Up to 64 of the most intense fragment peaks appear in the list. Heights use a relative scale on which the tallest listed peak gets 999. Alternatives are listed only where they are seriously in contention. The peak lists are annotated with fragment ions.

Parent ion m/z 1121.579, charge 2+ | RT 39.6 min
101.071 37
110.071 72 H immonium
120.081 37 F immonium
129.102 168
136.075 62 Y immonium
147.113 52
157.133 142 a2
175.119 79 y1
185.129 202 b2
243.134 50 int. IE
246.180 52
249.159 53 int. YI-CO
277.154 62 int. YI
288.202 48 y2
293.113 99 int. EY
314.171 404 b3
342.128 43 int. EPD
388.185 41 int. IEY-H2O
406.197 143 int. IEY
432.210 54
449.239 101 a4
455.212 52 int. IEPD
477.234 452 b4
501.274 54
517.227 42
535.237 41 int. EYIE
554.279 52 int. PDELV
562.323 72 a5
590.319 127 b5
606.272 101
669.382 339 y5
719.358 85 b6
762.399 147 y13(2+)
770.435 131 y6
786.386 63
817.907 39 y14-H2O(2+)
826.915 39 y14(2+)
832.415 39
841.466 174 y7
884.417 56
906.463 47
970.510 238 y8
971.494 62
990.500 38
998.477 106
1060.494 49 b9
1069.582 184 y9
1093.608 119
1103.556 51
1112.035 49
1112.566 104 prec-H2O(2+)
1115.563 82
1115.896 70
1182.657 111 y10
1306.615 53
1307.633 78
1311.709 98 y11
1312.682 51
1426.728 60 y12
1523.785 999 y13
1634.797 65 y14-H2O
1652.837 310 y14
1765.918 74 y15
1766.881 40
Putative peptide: AIEYIEPDELVEATPHFIR
Estimated confidence: 0.99
Matched intensity: 78%; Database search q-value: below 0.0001; Protein: Large ribosomal subunit assembly factor BipA (bipA, B2UQ24); Position in protein: 573-591; Species: Akkermansia muciniphila; Order not shown by the fragments: A1-I2, P15-F17

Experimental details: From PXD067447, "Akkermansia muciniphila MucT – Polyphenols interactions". The sample under study is from Akkermansia muciniphila ATCC BAA-835. The proteins were cleaved with trypsin. Setup: Orbitrap Exploris 480, HCD.